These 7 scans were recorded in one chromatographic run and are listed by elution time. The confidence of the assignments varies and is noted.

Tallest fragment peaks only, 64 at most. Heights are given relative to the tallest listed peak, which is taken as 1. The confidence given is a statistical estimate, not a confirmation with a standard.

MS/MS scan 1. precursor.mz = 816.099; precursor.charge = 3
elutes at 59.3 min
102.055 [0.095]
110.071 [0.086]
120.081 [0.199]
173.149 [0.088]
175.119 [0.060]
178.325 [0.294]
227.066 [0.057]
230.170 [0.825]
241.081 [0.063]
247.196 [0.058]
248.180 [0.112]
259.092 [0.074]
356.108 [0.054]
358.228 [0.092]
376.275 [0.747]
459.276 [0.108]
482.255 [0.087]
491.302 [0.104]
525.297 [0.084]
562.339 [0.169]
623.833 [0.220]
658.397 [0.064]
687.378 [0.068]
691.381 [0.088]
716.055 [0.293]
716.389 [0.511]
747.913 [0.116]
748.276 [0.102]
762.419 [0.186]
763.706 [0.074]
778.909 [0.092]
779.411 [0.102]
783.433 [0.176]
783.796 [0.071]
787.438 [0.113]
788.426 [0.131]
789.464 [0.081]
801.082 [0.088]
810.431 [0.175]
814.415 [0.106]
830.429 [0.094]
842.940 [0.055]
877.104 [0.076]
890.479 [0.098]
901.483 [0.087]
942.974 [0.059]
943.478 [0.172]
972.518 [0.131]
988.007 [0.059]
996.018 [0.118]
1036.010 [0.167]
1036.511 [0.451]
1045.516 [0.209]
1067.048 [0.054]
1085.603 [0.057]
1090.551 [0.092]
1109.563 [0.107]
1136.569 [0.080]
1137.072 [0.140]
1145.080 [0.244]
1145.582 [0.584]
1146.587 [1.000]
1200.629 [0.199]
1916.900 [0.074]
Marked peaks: 376.28 is y1+, 491.30 is y2+, 562.34 is y3+, 691.38 is y4+, 762.42 is y5+, 890.48 is y6+, 1090.55 is y8+, 623.83 is y9++, 830.43 is y13++, 658.40 is b3+, 787.44 is b4+, 901.48 is b5+, 972.52 is b6+, 1085.60 is b7+, 1200.63 is b8+, 778.91 is b11++, 842.94 is b12++, 942.97 is b14++, 1036.01 is b16++, 102.06 is imm(E), 230.17 is cleaved tag, 779.41 is b11++ isotope
Peptide: [+229.1629]-LDK[+72.0211]ENAIDRAEQAEADK[+229.1629]
Chance of being right: 0.35
Other candidates: [+229.1629]-LDK[+72.0211]ENALDRAEQAEADK[+229.1629], probability 0.35
Neutral mass: 2445.275 Da

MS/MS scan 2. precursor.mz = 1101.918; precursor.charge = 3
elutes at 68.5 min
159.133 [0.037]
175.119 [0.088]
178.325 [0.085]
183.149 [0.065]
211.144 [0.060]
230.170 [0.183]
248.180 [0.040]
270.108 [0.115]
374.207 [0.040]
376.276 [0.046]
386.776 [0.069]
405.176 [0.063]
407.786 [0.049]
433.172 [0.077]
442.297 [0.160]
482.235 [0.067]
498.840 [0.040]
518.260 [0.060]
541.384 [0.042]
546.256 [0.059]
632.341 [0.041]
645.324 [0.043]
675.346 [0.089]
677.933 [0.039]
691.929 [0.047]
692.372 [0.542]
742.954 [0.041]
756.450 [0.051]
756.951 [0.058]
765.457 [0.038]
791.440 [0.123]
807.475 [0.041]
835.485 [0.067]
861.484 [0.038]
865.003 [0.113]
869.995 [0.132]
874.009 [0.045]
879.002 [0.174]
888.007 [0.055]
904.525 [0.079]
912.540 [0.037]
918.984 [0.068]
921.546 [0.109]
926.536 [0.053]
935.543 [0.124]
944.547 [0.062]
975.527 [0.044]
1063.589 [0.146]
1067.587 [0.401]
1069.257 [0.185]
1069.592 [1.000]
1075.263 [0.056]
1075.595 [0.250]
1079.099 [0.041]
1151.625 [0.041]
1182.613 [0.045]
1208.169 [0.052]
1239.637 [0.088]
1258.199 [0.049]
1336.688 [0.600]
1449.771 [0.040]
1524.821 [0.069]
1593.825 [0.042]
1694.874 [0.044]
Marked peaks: 175.12 is y1+, 482.24 is y4+, 692.37 is y6+, 791.44 is y7+, 904.53 is y8+, 1067.59 is y9+, 407.79 is b3++, 675.35 is y6-NH3+, 442.30 is b4-H3PO4++, 498.84 is b5-H3PO4++, 691.93 is b9-H3PO4++, 756.45 is b10-H3PO4++, 835.49 is b12-H3PO4++, 879.00 is b13-H3PO4++, 918.98 is b13-H2O++, 935.54 is b14-H3PO4++, 975.53 is b14-H2O++, 1069.59 is b17-H3PO4++, 183.15 is internal LP-CO, 211.14 is internal LP, 374.21 is internal PIY, 518.26 is internal PIYSG, 230.17 is cleaved tag, 756.95 is b10-H3PO4++ isotope
Peptide: [+229.1629]-AK[+229.1629]RS[+79.9663]LLSGEETGSLPGNYLVPIYSGR at M+1
Chance of being right: 0.95
Other candidates: nothing close
Mods: a TMT 6/10/11-plex tag on the N-terminus, a TMT 6/10/11-plex tag on K2 and phosphorylation on S4
Explained intensity: 53%
Bonds covered: 7 of 25
Organism: Mus musculus
Neutral mass: 3302.732 Da (M+1 peak)

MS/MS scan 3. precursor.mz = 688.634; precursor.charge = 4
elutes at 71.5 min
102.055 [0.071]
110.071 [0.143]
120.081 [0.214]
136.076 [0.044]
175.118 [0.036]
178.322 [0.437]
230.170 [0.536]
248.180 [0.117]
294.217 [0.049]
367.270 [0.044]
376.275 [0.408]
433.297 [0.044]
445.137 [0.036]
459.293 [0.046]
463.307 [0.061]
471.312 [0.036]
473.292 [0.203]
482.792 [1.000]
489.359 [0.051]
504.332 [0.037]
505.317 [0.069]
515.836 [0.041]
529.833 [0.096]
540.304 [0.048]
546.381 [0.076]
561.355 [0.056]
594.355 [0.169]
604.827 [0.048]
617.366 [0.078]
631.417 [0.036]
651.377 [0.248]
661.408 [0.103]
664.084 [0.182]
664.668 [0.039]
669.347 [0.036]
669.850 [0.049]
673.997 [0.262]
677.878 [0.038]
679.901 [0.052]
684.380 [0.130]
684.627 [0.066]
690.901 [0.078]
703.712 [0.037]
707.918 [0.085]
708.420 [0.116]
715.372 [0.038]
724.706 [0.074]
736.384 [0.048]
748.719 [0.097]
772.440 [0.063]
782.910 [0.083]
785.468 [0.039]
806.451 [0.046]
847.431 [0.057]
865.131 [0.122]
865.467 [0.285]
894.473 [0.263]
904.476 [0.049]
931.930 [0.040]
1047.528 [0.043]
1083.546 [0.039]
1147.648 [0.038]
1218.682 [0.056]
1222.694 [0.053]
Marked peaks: 376.28 is y1+, 489.36 is y2+, 546.38 is y3+, 661.41 is y4+, 482.79 is y6++, 540.30 is y7++, 604.83 is y8++, 669.35 is y9++, 782.91 is y11++, 847.43 is y12++, 1047.53 is y16++, 294.22 is b1++, 473.29 is b5++, 529.83 is b6++, 594.36 is b7++, 651.38 is b8++, 707.92 is b9++, 772.44 is b10++, 894.47 is b12++, 684.38 is precursor-NH3++++, 102.06 is imm(E), 120.08 is imm(F), 230.17 is cleaved tag, 669.85 is y9++ isotope, 684.63 is precursor-NH3++++ isotope, 708.42 is b9++ isotope
Peptide: [+229.1629]-K[+229.1629]AGTQ[+0.9840]IENIEEDFRDGLK[+229.1629]
Chance of being right: 0.95
Other candidates: nothing close
Mods: a TMT 6/10/11-plex tag on the N-terminus, a TMT 6/10/11-plex tag on K1, deamidation on Q5 and a TMT 6/10/11-plex tag on K18
Explained intensity: 58%
Bonds covered: 14 of 17
Organism: Mus musculus
Neutral mass: 2750.507 Da

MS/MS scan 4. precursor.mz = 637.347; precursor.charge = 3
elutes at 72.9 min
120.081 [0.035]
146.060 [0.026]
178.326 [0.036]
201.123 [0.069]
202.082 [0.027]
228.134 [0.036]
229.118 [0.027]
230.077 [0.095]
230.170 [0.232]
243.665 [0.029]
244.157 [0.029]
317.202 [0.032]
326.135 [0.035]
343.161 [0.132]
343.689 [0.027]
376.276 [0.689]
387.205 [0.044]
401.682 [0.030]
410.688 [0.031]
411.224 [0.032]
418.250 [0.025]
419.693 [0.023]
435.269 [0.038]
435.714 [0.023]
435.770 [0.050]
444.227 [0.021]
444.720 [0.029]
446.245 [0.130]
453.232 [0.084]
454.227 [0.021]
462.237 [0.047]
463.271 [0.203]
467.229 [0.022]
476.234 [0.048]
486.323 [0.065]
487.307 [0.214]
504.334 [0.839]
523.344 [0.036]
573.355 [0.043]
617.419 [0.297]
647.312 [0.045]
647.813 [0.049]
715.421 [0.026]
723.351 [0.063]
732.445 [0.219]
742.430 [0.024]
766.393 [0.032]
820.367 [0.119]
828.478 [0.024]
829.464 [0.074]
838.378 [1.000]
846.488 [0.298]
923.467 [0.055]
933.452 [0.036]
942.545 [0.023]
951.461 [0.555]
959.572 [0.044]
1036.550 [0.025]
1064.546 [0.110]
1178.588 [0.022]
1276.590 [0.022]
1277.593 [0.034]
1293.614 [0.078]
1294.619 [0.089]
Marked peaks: 376.28 is y1+, 504.33 is y2+, 617.42 is y3+, 732.45 is y4+, 846.49 is y5+, 959.57 is y6+, 317.20 is b1+, 446.25 is b2+, 723.35 is b4+, 838.38 is b5+, 951.46 is b6+, 1064.55 is b7+, 1178.59 is b8+, 1293.61 is b9+, 486.32 is y2-H2O+, 487.31 is y2-NH3+, 244.16 is y2-NH3++, 715.42 is y4-NH3+, 828.48 is y5-H2O+, 829.46 is y5-NH3+, 942.55 is y6-NH3+, 820.37 is b5-H2O+, 933.45 is b6-H2O+, 1276.59 is b9-NH3+, 418.25 is a2+, 923.47 is a6+, 1036.55 is a7+, 201.12 is internal DL-CO, 202.08 is internal ND-CO, 228.13 is internal LN, 229.12 is internal DL, 230.08 is internal ND, 343.16 is internal LND, 230.17 is cleaved tag, 1277.59 is b9-NH3+ isotope, 1294.62 is b9+ isotope
Peptide: [+229.1629]-SEW[+3.9949]SDLLNDLQK[+229.1629]
Chance of being right: 0.90
Other candidates: nothing close
Mods: a TMT 6/10/11-plex tag on the N-terminus, oxidation to kynurenine on W3 and a TMT 6/10/11-plex tag on K12
Explained intensity: 83%
Bonds covered: 10 of 11
Organism: Mus musculus
Neutral mass: 1909.019 Da

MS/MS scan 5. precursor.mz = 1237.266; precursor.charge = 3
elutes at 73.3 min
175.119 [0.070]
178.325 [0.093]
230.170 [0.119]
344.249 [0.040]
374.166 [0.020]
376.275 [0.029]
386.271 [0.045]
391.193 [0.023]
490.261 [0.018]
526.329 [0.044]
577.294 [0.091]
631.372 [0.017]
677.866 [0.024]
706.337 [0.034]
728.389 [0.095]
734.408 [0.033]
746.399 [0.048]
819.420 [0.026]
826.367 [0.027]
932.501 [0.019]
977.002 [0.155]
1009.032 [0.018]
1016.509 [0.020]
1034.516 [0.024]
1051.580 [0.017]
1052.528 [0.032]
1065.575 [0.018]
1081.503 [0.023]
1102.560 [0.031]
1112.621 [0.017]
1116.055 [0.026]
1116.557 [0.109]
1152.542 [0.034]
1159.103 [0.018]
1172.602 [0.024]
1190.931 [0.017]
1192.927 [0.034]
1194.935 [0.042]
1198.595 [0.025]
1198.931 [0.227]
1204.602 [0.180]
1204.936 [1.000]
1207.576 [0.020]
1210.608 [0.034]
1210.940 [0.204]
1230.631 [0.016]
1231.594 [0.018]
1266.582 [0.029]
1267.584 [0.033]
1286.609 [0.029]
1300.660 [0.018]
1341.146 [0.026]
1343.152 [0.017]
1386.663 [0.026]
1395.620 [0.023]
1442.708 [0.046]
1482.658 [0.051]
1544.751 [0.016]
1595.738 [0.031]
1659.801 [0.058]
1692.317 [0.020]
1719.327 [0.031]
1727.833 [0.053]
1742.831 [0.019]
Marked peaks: 175.12 is y1+, 391.19 is y3+, 490.26 is y4+, 577.29 is y5+, 706.34 is y6+, 819.42 is y7+, 932.50 is y8+, 1081.50 is y9+, 1152.54 is y10+, 1266.58 is y11+, 386.27 is b1+, 631.37 is b4+, 746.40 is b5+, 1210.61 is b9+, 1659.80 is b26++, 374.17 is y3-NH3+, 526.33 is b3-H2O+, 728.39 is b5-H2O+, 1112.62 is b9-H3PO4+, 1009.03 is b15-H3PO4++, 1065.58 is b16-H3PO4++, 230.17 is cleaved tag, 1267.58 is y11+ isotope
Peptide: [+229.1629]-RASSDLS[+79.9663]IASSEEDK[+229.1629]LSQNAC[+45.9877]ILESVSER at M+1
Chance of being right: 0.75
Other candidates: [+229.1629]-RAS[+79.9663]SDLSIASSEEDK[+229.1629]LSQNAC[+45.9877]ILESVSER at M+1, probability 0.15
Organism: Mus musculus
Neutral mass: 3708.776 Da (M+1 peak)

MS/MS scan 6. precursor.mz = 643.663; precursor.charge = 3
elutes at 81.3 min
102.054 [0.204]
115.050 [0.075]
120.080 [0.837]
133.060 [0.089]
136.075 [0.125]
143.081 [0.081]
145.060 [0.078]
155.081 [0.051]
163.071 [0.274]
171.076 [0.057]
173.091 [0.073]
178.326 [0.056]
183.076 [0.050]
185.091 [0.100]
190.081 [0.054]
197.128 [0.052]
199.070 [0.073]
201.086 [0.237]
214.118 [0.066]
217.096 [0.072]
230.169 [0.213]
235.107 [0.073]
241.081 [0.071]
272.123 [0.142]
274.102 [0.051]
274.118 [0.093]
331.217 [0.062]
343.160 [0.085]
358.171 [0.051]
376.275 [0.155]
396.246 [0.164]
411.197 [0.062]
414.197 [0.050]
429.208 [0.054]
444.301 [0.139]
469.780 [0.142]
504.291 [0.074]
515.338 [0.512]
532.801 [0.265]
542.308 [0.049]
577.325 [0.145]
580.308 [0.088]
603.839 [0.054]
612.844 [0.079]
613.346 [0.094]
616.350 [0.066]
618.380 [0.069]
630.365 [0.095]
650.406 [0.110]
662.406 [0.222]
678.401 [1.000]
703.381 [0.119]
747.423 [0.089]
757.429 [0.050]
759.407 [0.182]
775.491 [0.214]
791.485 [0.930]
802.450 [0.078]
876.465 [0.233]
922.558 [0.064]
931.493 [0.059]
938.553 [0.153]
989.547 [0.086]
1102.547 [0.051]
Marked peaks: 163.07 is y2+, 331.22 is b1+, 444.30 is b2+, 515.34 is b3+, 678.40 is b4+, 791.49 is b5+, 938.55 is b6+, 145.06 is y2-H2O+, 274.10 is y3-H2O+, 650.41 is a4+, 143.08 is internal AA, 173.09 is internal AE-CO, 183.08 is internal AE-H2O, 201.09 is internal AE, 214.12 is internal AAA, 235.11 is internal AY, 272.12 is internal AAE, 343.16 is internal AAAE, 102.05 is imm(E), 120.08 is imm(F), 136.08 is imm(Y), 230.17 is cleaved tag
Peptide: [+229.1629]-TLAYLFSGAAAAAEAESG
Chance of being right: 0.90
Other candidates: nothing close
Mods: a TMT 6/10/11-plex tag on the N-terminus
Explained intensity: 58%
Bonds covered: 7 of 17
Organism: Mus musculus
Neutral mass: 1927.967 Da
Termini: one end was not made by the enzyme

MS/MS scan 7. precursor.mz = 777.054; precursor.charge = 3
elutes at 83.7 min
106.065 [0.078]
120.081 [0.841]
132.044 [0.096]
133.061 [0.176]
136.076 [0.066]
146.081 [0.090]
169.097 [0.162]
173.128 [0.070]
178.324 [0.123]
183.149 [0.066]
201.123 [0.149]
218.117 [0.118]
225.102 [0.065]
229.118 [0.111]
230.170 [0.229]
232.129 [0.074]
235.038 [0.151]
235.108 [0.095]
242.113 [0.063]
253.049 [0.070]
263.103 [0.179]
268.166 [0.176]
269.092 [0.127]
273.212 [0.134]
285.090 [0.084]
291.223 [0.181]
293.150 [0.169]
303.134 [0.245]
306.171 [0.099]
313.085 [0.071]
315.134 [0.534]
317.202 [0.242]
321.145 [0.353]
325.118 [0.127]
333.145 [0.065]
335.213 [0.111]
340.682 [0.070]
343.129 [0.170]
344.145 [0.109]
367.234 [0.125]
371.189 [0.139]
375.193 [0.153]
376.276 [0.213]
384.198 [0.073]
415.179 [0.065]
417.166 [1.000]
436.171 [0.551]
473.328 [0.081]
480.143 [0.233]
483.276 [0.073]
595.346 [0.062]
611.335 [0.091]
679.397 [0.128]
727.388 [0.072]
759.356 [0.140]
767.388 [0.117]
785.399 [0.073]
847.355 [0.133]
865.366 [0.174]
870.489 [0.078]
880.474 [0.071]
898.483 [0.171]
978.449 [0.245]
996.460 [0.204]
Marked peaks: 133.06 is y1+, 232.13 is y2+, 317.20 is b1+, 996.46 is b7+, 483.28 is b3-H3PO4+, 611.34 is b4-H3PO4+, 785.40 is b6-H3PO4+, 865.37 is b6-H2O+, 898.48 is b7-H3PO4+, 978.45 is b7-H2O+, 268.17 is internal PAV, 367.23 is internal PAVV, 595.35 is internal PAVVVE, 120.08 is imm(F), 230.17 is cleaved tag
Peptide: [+229.1629]-SPS[+79.9663]QSSLPAVVVETFSATVN
Chance of being right: 0.80
Other candidates: [+229.1629]-SPSQS[+79.9663]SLPAVVVETFSATVN, probability 0.10
Organism: Mus musculus
Neutral mass: 2328.140 Da

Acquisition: Sampled organism(s): Mus musculus. Sample details: strain: C57BL/6J; material: quadriceps muscle; extract: TiO2 phosphopeptide enrichment (acetyl-lysine flow-through); sex: female; mixed groups: young, aged, aged + Corylin, pooled reference. The protease used was trypsin. Data acquired on Orbitrap Fusion Lumos.